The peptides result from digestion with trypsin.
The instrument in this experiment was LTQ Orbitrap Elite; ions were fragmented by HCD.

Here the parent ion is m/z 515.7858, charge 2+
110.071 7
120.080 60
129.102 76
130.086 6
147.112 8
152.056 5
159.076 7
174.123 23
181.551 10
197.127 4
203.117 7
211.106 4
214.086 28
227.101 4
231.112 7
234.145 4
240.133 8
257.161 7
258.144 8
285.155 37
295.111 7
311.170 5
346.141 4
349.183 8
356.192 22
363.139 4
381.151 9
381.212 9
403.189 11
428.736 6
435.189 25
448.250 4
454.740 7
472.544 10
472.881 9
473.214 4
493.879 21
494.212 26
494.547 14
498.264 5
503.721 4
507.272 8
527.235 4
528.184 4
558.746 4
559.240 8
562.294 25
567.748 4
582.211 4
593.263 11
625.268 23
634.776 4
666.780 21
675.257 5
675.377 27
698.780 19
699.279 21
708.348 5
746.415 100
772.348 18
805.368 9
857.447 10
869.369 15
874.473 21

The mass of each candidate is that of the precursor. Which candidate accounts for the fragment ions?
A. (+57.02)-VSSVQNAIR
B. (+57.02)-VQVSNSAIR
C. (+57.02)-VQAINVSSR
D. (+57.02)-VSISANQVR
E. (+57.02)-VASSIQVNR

Candidate C. b and y ions with a match: 1 for A, 3 for B, 8 for C, 1 for D and 1 for E.

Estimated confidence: strong
Marked peaks: 746.415 [y7] | 129.102 [a1] | 285.155 [b2] | 675.377 [y6] | 562.294 [y5] | 356.192 [b3] | 874.473 [y8] | 857.447 [y8-NH3] | 349.183 [y3] | 507.272 [p-NH3^2] | 257.161 [a2] | 428.736 [y8-H2O^2] | 448.250 [y4]